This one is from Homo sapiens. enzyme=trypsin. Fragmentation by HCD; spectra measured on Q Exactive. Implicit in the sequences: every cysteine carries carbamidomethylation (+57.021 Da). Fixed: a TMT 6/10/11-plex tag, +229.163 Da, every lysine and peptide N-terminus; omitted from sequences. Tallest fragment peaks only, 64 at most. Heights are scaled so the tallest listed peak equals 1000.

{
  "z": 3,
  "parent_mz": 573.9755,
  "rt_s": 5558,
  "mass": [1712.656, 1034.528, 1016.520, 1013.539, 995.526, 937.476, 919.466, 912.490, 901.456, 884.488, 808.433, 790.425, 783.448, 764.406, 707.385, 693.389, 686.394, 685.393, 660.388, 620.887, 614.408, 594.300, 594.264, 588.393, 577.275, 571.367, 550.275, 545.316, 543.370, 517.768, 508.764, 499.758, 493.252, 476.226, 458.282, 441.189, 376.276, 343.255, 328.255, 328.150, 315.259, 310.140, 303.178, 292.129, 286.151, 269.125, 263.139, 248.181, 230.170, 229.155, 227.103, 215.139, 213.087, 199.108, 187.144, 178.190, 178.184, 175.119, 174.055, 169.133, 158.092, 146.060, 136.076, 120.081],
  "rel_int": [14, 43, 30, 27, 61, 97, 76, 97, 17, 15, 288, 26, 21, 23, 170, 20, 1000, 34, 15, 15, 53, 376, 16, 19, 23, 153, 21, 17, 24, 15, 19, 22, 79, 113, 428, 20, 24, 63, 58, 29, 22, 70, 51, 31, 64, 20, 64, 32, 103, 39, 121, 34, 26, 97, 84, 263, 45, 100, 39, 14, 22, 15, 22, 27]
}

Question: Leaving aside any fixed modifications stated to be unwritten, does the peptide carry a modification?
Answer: The answer is yes: oxidation to kynurenine on W10.

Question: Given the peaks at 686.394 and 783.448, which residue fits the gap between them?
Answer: Measured gap 97.054 versus residue mass 97.053: a match to proline (P).

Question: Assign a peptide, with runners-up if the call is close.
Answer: LDIDPETITW(+3.99)QR
Match confidence: probable, 90%
Alternative assignments: -

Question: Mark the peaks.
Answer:
686.394 → b4
458.282 → b2
594.300 → y4
808.433 → y6
707.385 → y5
571.367 → b3
227.103 → internal PE
476.226 → y3-NH3
230.170 → intact tag
175.119 → y1
937.476 → y7
199.108 → internal PE-CO
912.490 → b6
187.144 → internal TI-CO
493.252 → y3
919.466 → y7-H2O
310.140 → internal PET-H2O
286.151 → y2-NH3
343.255 → b1
995.526 → b7-H2O
303.178 → y2
1034.528 → y8
215.139 → internal TI
292.129 → internal TW(+3.99)
1016.520 → y8-H2O
328.150 → internal PET
1013.539 → b7
790.425 → y6-H2O
213.087 → internal DP
543.370 → a3
577.275 → y4-NH3
158.092 → y1-NH3
315.259 → a1
783.448 → b5
508.764 → y8-H2O++
517.768 → y8++

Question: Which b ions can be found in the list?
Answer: b1, b2, b3, b4, b5, b6 and b7.